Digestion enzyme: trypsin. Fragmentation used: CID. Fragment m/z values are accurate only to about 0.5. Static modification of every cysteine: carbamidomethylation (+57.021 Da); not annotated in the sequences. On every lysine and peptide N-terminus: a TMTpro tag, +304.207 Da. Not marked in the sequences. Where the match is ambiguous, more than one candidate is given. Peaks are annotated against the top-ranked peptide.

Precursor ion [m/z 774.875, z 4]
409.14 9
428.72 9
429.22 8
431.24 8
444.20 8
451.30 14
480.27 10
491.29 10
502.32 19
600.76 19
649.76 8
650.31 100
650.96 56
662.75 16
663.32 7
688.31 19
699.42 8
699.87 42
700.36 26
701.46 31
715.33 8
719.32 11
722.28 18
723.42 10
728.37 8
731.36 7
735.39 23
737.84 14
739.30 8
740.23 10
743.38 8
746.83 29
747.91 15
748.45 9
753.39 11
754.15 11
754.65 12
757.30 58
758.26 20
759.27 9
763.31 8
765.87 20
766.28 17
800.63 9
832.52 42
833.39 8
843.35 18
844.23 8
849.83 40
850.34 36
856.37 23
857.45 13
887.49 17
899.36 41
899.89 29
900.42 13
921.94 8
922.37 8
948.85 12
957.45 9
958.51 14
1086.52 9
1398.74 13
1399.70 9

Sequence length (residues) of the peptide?
The peptide is 27 residues long.

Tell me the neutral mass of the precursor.
3095.471 Da, from (m/z − 1.00728) × 4.

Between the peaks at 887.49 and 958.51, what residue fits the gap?
The difference is 71.02, which corresponds to alanine (A), residue mass 71.04.

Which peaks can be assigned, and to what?
mz,ion
431.24,y4
502.32,y5
688.31,y7
856.37,y9
428.72,y9^2
849.83,y17^2
899.36,y18^2
948.85,y19^2
491.29,b2
887.49,b5
958.51,b6
650.31,b9^2
1398.74,b10
699.87,b10^2
701.46,y14^2 or b4
1086.52,y11 or b7
857.45,y9 iso1
1399.70,b10 iso1

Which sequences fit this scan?
GEPLWAQNVVPEAEGEDDPAGEAQAGR, probability 0.99

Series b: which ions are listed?
b2, b5, b6, b9 and b10.

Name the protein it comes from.
RCC1 domain-containing protein 1 (RCCD1, A6NED2), residues 107 to 133.

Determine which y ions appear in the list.
y4, y5, y7, y9, y17, y18 and y19.